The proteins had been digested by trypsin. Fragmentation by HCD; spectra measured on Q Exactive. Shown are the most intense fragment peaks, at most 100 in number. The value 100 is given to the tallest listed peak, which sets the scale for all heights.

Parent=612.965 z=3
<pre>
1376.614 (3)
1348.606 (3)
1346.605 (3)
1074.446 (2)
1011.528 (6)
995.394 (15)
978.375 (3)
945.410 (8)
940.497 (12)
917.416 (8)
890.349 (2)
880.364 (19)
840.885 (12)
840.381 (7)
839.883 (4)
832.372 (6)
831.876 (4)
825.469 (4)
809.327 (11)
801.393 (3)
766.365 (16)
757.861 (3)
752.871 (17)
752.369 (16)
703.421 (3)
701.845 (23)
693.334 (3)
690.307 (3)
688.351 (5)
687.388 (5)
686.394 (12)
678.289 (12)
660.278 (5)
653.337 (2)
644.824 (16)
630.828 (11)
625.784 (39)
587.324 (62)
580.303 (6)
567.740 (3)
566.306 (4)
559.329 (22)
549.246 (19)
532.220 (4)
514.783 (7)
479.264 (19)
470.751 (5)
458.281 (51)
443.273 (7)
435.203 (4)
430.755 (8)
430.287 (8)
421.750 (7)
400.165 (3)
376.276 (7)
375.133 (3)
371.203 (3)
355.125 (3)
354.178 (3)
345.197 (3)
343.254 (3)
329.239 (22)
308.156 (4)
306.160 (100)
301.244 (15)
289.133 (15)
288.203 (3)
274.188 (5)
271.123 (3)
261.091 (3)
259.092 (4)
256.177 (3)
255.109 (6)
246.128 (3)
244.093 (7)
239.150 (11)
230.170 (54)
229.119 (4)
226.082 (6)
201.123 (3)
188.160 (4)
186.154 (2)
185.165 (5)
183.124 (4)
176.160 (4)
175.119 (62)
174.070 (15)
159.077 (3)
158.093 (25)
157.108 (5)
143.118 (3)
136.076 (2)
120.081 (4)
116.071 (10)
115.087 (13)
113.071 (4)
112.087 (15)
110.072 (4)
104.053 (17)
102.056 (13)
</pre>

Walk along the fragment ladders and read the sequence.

Charge 3+ and m/z 612.965 put the neutral mass of the precursor at 1835.873 Da.

Starting from water plus a proton (19.018), the y series reads from the C-terminus:
y1 175.119: +156.101 = R
y2 306.160: +131.041 = M
y3 435.203: +129.043 = E
y4 549.246: +114.043 = N
y5 678.289: +129.043 = E
y6 809.327: +131.038 = M
y7 880.364: +71.037 = A
y8 995.394: +115.030 = D
From the final y ion to the whole peptide (MH+): 841.49 = a stretch of undetermined residues

Starting from a proton (1.007), the b series reads from the N-terminus:
b1 329.239: +328.232 = V with the terminal +229.16
b2 458.281: +129.042 = E
b3 587.324: +129.043 = E
b4 686.394: +99.070 = V

b 686.394 plus y 995.394 differs from the neutral mass plus two protons by 156.10 = R

Matched to (tmt)-VEEVRDAMENEMR, 1835.871 Da calc.

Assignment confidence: 99%
Fragment matches: 306.160 = y2 | 175.119 = y1 | 587.324 = b3 | 230.170 = intact tag | 458.281 = b2 | 625.784 = y10(2+) | 158.093 = y1-17 | 701.845 = b10(2+) | 329.239 = b1 | 559.329 = a3 | 549.246 = y4 | 880.364 = y7 | 479.264 = b6(2+) | 104.053 = imm(M) | 766.365 = b11(2+) | 644.824 = b9(2+) | 112.087 = imm(R-17) | 995.394 = y8 | 301.244 = a1 | 289.133 = y2-17 | 102.056 = imm(E) | 686.394 = b4 | 678.289 = y5 | 940.497 = b6-17 | 809.327 = y6 | 430.287 = a2 | 514.783 = b7(2+) | 244.093 = internal-EN | 421.750 = b5(2+) | 1011.528 = b7-17 | 580.303 = b8(2+) | 226.082 = internal-EN-18 | 157.108 = y1-18 | 660.278 = y5-18 | 470.751 = b6-17(2+) | 435.203 = y3 | 532.220 = y4-17 | 259.092 = internal-EE | 229.119 = internal-EV | 825.469 = b5-17 | 693.334 = b10-17(2+) | 978.375 = y8-17 | 757.861 = b11-17(2+) | 256.177 = internal-VR | 375.133 = internal-MEN | 201.123 = internal-EV-28 | 261.091 = internal-ME | 690.307 = y11(2+) | 567.740 = y9-17(2+) | 371.203 = internal-VRD